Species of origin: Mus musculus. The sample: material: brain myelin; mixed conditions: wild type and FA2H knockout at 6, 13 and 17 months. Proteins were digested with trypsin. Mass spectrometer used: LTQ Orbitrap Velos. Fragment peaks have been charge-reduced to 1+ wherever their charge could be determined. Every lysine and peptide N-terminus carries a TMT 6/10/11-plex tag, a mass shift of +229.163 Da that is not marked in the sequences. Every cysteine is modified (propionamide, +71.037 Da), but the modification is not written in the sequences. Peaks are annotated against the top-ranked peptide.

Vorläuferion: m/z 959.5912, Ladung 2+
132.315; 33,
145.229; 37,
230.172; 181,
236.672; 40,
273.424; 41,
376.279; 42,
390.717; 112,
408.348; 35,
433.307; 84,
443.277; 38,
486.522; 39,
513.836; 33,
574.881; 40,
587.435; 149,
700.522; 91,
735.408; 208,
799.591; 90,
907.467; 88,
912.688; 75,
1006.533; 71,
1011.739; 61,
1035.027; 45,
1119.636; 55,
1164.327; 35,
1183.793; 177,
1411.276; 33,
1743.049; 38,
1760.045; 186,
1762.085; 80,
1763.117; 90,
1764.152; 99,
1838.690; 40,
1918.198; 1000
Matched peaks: 376.279 = y1 +K; 433.307 = y2 +G; 735.408 = y5 +GAC; 907.467 = y7 +GD; 1006.533 = y8 +V; 1119.636 = y9 +I; 587.435 = b1 +K; 700.522 = b2 +L; 799.591 = b3 +V; 912.688 = b4 +I; 1011.739 = b5 +V; 1183.793 = b7 +GD; 1918.198 = precursor; 230.172 = tag ion
Plausible peptides:
- KLVIVGDGACGK (confidence 99%)
Elemental formula: C77[13C]12H155N18[15N]3O22S
Matched intensity: 68%